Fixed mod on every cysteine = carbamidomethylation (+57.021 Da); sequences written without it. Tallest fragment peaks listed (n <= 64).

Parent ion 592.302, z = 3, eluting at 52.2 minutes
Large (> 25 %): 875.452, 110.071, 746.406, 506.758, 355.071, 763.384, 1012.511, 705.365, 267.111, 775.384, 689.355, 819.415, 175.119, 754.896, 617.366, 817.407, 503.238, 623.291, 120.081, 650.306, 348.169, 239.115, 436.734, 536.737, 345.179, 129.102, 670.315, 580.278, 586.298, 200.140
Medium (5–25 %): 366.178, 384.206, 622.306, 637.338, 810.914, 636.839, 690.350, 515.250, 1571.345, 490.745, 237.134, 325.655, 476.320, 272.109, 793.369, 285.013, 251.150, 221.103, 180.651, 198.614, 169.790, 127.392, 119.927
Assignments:
875.45	y7+
110.07	H immonium
746.41	y6+
506.76	y8++
763.38	b6+
1012.51	y8+
705.37	y11++
267.11	b2+
819.42	y13++
175.12	y1+
754.90	y12++
617.37	y5+
503.24	b4+
623.29	b10++
120.08	F immonium
650.31	b5+
348.17	b3-H2O+
239.12	a2+
586.30	parent-H2O+++
366.18	b3+
384.21	VHF internal
637.34	y10++ iso1
810.91	y13-NH3++
636.84	y10++
515.25	b8++
237.13	VH internal
325.66	b5++
251.15	LH internal
Match: HEVHFLHEESILER (99%)
Calculated mass: 1773.8798 Da; Matched intensity: 65%; Cleavages seen: 11 of 13; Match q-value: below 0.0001; Protein's organism: Homo sapiens; Neutral mass: 1773.884 Da

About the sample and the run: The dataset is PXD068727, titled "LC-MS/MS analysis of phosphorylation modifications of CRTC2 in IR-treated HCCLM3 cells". Taxonomy: Homo sapiens. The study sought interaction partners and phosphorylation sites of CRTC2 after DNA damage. The sample: strain: HCCLM3; material: cells; treatment: ionizing irradiation; extract: CRTC2 pull-down, tryptic digest. Proteolysis: trypsin. Fragmentation by HCD; spectra measured on Orbitrap Eclipse.